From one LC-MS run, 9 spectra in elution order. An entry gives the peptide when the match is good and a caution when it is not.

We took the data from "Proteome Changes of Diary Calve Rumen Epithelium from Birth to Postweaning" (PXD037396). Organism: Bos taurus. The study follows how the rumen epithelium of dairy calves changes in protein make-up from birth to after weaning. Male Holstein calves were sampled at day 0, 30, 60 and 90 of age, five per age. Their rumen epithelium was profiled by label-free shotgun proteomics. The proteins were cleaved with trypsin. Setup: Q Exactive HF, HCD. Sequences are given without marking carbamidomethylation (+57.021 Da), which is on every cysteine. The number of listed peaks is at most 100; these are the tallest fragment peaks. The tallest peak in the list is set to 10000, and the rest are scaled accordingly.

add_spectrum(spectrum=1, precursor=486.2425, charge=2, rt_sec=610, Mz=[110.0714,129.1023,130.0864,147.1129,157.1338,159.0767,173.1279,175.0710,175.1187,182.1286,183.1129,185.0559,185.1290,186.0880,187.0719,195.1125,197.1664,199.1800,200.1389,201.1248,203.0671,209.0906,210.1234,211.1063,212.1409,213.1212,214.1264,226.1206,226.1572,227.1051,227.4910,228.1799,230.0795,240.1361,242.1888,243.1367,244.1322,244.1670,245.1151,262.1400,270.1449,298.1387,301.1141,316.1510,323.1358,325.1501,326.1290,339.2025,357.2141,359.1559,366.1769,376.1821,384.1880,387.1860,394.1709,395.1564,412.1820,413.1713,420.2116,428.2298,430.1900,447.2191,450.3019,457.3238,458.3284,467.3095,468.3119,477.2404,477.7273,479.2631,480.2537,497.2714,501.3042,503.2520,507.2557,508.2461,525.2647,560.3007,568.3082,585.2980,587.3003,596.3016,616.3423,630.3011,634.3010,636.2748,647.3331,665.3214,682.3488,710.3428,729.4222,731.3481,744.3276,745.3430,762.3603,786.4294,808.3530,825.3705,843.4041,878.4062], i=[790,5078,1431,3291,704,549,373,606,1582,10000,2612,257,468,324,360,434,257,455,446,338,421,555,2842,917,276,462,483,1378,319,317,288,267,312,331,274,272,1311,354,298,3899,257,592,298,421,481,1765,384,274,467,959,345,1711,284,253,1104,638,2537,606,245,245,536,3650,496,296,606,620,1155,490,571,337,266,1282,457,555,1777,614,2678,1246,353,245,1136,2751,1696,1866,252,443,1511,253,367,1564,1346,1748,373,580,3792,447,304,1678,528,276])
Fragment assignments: no ion series assigned
Match: no confident match

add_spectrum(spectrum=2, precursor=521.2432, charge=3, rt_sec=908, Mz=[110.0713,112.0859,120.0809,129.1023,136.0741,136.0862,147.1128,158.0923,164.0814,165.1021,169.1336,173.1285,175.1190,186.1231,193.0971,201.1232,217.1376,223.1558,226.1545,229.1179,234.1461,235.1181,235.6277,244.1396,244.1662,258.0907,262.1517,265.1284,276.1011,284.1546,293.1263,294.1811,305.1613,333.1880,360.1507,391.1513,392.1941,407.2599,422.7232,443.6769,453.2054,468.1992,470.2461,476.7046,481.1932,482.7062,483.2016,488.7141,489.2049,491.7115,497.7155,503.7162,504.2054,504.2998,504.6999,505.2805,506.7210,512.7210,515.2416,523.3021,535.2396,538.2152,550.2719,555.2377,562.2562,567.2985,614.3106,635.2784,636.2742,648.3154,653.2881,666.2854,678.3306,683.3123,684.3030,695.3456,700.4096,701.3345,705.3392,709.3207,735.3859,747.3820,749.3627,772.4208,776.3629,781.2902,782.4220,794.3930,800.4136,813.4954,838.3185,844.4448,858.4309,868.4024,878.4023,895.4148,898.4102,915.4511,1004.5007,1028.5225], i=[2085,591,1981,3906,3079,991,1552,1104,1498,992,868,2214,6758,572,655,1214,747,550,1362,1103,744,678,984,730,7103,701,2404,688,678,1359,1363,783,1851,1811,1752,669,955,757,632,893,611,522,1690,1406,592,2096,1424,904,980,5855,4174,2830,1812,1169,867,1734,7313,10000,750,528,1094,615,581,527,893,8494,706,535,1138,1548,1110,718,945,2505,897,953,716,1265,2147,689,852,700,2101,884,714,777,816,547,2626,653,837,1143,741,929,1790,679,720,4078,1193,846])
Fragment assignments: no ion series assigned
Match: unknown

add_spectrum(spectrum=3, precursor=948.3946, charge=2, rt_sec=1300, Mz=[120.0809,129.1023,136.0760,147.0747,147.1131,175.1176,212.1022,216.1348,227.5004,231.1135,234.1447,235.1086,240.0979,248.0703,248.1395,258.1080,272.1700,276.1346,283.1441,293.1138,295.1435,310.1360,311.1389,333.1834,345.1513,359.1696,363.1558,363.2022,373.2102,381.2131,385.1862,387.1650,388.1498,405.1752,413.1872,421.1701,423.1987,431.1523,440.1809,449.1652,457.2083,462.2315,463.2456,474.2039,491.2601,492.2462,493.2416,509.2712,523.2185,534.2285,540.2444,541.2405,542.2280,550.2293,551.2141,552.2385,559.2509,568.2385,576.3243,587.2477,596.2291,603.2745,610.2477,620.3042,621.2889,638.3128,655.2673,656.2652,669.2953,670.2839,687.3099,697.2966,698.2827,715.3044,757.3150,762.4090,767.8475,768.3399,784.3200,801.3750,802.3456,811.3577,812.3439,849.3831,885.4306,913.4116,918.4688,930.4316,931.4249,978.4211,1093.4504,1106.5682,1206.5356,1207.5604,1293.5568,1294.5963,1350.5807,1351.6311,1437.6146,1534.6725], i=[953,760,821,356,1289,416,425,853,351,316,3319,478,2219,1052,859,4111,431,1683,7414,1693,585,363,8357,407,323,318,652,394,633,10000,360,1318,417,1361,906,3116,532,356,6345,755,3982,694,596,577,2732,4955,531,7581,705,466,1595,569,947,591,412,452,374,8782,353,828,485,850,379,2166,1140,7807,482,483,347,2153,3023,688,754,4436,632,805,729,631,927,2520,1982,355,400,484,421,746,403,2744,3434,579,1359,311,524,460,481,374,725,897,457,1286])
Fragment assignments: 175.1176: y1; 248.0703: b2; 333.1834: y3; 462.2315: y4; 767.8475: y14^2; 849.3831: y7; 978.4211: y8; 1093.4504: y9; 1206.5356: y10; 1293.5568: y11; 1350.5807: y12; 1437.6146: y13; 1534.6725: y14
Match: SCNPSGSIDECNIETGR (90%)
Molecular formula: C72H118N24O32S2
Precursor mass error: -2.1 ppm
Bond coverage: 12 of 16
Cleavage: one end was not made by the enzyme

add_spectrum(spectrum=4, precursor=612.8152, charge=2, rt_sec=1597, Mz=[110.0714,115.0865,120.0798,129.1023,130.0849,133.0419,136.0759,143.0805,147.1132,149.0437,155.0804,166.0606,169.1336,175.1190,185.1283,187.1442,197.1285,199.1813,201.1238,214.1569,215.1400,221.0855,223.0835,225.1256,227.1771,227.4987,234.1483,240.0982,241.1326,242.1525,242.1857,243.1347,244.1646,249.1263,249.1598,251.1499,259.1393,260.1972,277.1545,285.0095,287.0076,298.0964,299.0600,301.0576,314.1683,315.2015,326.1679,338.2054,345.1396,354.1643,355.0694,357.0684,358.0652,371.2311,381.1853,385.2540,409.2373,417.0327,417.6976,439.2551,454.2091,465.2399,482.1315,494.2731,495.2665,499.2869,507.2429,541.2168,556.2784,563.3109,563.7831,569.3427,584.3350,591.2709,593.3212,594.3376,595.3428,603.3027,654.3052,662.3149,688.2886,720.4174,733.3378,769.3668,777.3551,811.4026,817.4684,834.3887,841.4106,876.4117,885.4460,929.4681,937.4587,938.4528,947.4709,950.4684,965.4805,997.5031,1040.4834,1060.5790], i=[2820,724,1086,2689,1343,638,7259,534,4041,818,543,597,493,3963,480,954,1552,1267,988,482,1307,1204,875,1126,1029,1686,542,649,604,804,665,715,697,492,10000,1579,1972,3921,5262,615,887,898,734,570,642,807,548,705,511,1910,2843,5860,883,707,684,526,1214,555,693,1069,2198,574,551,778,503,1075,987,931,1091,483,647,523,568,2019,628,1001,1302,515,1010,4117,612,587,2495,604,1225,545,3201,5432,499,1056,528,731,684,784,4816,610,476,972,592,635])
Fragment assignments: 110.0714: H immonium; 115.0865: int(AA-CO); 120.0798: F immonium; 129.1023: y1-H2O; 130.0849: y1-NH3; 133.0419: C(cam) immonium; 136.0759: Y immonium; 143.0805: int(AA); 147.1132: y1; 187.1442: int(LT-CO); 197.1285: int(LT-H2O); 199.1813: int(LL-CO); 215.1400: int(LT); 227.1771: int(LL); 249.1598: a2; 259.1393: b2-H2O; 277.1545: b2; 298.0964: int(HC); 381.1853: int(TAAH); 417.6976: y7^2; 454.2091: y3; 465.2399: y8-H2O^2; 591.2709: y4; 603.3027: precursor-H2O^2; 662.3149: y5; 733.3378: y6; 834.3887: y7; 929.4681: y8-H2O; 947.4709: y8; 1060.5790: y9
Match: YLLTAAHCFK isolated at M+1 (99%)
Molecular formula: C57H86N14O14S
Bond coverage: 8 of 9

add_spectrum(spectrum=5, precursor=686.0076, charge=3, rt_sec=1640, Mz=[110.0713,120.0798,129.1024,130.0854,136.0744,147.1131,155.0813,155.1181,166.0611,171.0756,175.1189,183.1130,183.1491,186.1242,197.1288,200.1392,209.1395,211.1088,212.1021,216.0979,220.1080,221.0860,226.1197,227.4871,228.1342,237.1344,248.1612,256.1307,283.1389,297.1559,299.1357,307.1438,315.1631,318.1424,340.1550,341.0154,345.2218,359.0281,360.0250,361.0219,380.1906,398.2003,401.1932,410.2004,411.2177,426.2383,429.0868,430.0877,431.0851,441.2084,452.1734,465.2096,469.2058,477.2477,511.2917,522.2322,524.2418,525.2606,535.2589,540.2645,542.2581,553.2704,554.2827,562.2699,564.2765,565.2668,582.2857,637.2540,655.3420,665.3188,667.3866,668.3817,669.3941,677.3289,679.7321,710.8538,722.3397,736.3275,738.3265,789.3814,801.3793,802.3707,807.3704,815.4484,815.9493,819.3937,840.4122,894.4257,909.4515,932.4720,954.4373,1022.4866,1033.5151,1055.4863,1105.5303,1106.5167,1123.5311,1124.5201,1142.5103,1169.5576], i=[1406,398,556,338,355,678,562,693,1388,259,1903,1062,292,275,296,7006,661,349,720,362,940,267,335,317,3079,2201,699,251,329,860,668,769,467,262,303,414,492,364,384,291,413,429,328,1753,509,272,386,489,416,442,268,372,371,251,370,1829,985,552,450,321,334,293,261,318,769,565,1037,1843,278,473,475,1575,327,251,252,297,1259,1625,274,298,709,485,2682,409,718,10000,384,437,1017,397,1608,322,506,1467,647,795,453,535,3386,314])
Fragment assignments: 155.0813: b2; 175.1189: y1; 212.1021: b3; 216.0979: int(GAS); 226.1197: int(PGA); 256.1307: int(PGT); 283.1389: int(PGQ); 340.1550: b4; 401.1932: y8-H2O^2; 410.2004: y8^2; 441.2084: a5; 452.1734: b5-NH3; 469.2058: b5; 477.2477: y4; 542.2581: int(PGASQT); 564.2765: y5; 565.2668: b6-NH3; 582.2857: b6; 665.3188: y6; 722.3397: y7; 789.3814: b9-H2O; 801.3793: y8-H2O; 802.3707: y8-NH3; 819.3937: y8; 894.4257: b10; 932.4720: y9; 1022.4866: b11; 1033.5151: y10; 1105.5303: b12-H2O; 1106.5167: b12-NH3; 1123.5311: b12
Match: GPGQELPGASQTLPGTSSSQR isolated at M+1 (99%)
Molecular formula: C84H139N27O33
Bond coverage: 14 of 20

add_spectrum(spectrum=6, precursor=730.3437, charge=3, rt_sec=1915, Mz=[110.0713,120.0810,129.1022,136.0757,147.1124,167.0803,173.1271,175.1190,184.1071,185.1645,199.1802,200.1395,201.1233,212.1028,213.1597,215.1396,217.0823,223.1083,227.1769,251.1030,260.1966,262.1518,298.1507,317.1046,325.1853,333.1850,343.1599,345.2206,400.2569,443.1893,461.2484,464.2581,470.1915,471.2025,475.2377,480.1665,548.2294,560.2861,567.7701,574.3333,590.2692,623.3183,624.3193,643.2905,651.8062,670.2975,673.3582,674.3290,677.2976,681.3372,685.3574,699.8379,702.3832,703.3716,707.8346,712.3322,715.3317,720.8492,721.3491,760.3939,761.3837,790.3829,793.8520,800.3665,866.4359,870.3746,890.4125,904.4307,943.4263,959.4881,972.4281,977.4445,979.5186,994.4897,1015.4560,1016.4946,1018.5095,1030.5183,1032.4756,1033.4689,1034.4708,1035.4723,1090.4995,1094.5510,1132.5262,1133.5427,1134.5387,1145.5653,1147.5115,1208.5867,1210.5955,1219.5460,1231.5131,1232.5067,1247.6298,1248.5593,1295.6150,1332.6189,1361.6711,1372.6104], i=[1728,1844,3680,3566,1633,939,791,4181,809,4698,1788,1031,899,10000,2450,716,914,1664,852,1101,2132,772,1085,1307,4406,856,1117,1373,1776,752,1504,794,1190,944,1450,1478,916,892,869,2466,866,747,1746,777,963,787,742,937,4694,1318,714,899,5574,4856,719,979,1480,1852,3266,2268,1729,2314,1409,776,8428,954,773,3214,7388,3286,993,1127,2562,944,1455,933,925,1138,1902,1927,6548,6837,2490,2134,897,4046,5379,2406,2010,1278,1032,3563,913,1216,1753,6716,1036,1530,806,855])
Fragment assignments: 120.0810: F immonium; 129.1022: y1-H2O; 147.1124: y1; 400.2569: y4; 560.2861: y5; 673.3582: y6; 677.2976: y12-NH3^2; 760.3939: y7; 800.3665: b8-NH3; 977.4445: b9; 994.4897: y9; 1210.5955: y11
Match: SKDSLAQSCSESFSLCPGVK isolated at M+2 (70%) or something unlisted (30%)

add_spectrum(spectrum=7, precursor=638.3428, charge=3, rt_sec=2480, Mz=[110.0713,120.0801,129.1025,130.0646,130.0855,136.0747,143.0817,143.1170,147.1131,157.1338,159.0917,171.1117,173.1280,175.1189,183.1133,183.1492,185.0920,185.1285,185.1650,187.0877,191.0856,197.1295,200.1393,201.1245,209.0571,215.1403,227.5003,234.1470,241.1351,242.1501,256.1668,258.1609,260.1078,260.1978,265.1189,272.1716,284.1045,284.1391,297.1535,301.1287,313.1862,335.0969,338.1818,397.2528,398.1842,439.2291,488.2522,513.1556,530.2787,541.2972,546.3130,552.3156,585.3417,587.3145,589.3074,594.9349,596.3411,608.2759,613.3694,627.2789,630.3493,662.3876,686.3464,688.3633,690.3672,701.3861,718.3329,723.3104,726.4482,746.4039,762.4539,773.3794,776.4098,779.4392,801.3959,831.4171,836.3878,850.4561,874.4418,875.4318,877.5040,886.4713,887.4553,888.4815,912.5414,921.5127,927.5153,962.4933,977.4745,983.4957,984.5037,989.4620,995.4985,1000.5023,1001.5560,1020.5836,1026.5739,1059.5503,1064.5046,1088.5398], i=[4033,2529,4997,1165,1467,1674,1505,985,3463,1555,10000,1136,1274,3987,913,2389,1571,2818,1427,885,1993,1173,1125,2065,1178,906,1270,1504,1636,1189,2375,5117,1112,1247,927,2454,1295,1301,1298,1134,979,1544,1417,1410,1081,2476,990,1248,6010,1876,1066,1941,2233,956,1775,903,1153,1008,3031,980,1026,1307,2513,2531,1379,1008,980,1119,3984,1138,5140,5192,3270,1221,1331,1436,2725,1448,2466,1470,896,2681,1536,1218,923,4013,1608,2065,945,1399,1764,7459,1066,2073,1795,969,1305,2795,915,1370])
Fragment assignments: 110.0713: H immonium; 129.1025: y1-H2O; 130.0855: y1-NH3; 147.1131: y1; 159.0917: W immonium; 260.1978: y2; 397.2528: y3; 596.3411: b6-NH3; 613.3694: b6; 686.3464: y6; 726.4482: b7; 773.3794: y7; 886.4713: y8; 912.5414: b8; 983.4957: y9-NH3; 984.5037: y9-NH3 iso1; 1000.5023: y9; 1026.5739: b9
Match: KNVTGILWNLSSSDHLK isolated at M+1 (90%)
Molecular formula: C85H138N24O26
Bond coverage: 9 of 16

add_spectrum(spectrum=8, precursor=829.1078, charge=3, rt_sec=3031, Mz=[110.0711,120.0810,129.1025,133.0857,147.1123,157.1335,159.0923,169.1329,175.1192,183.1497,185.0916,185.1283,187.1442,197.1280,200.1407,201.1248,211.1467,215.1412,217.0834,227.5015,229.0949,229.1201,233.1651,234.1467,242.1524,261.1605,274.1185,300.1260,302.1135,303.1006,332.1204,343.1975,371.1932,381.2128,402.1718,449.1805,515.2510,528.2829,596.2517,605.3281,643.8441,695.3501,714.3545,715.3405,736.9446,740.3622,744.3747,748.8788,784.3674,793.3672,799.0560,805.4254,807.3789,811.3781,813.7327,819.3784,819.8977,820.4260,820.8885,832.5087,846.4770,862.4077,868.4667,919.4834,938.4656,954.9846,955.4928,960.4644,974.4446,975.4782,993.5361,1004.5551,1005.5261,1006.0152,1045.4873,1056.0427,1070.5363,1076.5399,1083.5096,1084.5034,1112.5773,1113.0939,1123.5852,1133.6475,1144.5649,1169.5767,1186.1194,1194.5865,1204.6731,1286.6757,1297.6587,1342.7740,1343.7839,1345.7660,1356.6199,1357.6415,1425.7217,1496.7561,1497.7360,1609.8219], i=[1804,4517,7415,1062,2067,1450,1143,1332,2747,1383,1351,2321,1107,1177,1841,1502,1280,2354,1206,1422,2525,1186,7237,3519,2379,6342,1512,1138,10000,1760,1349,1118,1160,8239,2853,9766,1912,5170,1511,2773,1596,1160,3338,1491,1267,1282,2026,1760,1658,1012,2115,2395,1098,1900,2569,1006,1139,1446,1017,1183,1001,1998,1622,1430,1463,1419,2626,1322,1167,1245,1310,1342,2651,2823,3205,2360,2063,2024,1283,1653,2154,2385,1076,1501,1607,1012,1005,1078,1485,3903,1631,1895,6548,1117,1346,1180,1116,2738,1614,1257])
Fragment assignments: 110.0711: H immonium; 120.0810: F immonium; 175.1192: y1; 233.1651: a2; 261.1605: b2; 740.3622: y6; 748.8788: y13^2; 805.4254: y14^2; 868.4667: y7; 919.4834: y16^2; 954.9846: y17^2; 955.4928: y17^2 iso1; 1005.5261: y18^2; 1056.0427: y19^2; 1070.5363: y9; 1112.5773: y20^2; 1169.5767: y10; 1186.1194: y21^2; 1297.6587: y11; 1425.7217: y12; 1496.7561: y13; 1609.8219: y14
Match: IFLTTAEVIAQQVSDKHLEEGR isolated at M+1 (99%)
Molecular formula: C109H178N30O36
Bond coverage: 15 of 21

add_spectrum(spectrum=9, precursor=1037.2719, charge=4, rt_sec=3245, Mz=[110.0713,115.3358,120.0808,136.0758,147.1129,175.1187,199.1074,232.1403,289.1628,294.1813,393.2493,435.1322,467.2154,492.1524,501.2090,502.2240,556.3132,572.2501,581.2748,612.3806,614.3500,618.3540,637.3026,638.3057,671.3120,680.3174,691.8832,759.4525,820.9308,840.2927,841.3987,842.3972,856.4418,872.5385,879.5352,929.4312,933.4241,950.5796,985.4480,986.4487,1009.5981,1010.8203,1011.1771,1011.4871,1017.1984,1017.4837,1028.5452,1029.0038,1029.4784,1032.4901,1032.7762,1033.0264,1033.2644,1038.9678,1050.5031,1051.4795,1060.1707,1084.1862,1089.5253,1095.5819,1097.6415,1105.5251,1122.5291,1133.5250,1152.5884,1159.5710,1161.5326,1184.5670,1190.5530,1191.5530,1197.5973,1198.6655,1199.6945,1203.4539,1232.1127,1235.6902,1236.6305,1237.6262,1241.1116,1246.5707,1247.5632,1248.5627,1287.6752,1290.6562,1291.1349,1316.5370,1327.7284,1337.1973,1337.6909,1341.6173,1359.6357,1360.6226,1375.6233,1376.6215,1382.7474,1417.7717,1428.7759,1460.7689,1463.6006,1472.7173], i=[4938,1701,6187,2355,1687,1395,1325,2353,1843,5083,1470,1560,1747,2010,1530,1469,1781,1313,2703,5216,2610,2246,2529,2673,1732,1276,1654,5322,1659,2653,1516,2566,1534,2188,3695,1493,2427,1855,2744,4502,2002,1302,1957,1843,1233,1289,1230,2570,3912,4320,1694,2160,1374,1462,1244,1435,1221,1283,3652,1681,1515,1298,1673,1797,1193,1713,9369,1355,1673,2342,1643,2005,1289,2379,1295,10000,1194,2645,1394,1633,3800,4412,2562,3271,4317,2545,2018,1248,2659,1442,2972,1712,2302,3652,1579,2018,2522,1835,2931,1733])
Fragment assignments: 110.0713: H immonium; 120.0808: F immonium; 136.0758: Y immonium; 147.1129: y1; 294.1813: y2; 393.2493: y3; 467.2154: b8^2; 556.3132: y4; 581.2748: b10^2; 638.3057: b6-H2O; 671.3120: b12-H2O^2; 680.3174: b12^2; 879.5352: y7; 933.4241: b8; 950.5796: y8; 1032.4901: b9; 1032.7762: precursor-NH3^4; 1033.0264: precursor-NH3^4 iso1; 1089.5253: b30^3; 1097.6415: y9; 1105.5251: b20^2; 1159.5710: b32^3; 1161.5326: b10; 1184.5670: b22^2; 1232.1127: b23-H2O^2; 1241.1116: b23^2; 1287.6752: y23^2; 1290.6562: b24^2; 1327.7284: y11; 1337.1973: y24^2; 1337.6909: y24^2 iso1; 1341.6173: b12-H2O; 1359.6357: b12; 1428.7759: y12; 1472.7173: b13
Match: VMDRPGNYVEPTIVTGLDHDASIVHTETFAPILYVFK isolated at M+1 (90%)
Molecular formula: C190H290N46O56S
Bond coverage: 20 of 36